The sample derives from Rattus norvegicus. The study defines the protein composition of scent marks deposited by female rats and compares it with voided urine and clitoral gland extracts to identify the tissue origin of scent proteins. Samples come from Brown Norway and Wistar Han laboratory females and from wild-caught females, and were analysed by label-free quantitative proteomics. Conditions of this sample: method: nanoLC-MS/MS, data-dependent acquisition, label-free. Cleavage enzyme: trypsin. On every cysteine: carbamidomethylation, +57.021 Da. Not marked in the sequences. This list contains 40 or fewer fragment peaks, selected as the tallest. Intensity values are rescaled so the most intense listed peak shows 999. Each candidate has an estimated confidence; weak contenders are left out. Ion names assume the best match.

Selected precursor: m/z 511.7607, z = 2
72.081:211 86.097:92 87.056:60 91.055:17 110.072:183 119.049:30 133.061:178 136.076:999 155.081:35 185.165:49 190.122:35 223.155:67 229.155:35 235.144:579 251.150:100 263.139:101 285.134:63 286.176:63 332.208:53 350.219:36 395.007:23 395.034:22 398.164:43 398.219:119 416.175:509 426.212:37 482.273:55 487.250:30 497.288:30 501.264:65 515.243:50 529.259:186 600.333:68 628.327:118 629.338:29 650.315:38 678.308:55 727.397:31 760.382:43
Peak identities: y1 +N at 133.061, y4 +HLV at 482.273, y5 +F at 629.338, y6 +M at 760.382, b2 +YV at 263.139, b5 +MFH at 678.308, a2 at 235.144, a5 at 650.315, int HL-28 at 223.155, int HL at 251.150, int FH at 285.134, int HLV at 350.219, int FHL at 398.219, int MFH at 416.175, int FHLV at 497.288, int VMFH at 515.243, int MFHL at 529.259, imm V at 72.081, imm L/I at 86.097, imm N at 87.056, imm H at 110.072, imm Y at 136.076
Assignment: YVMFHLVN
Chance of being right: 0.80
Also possible: none in contention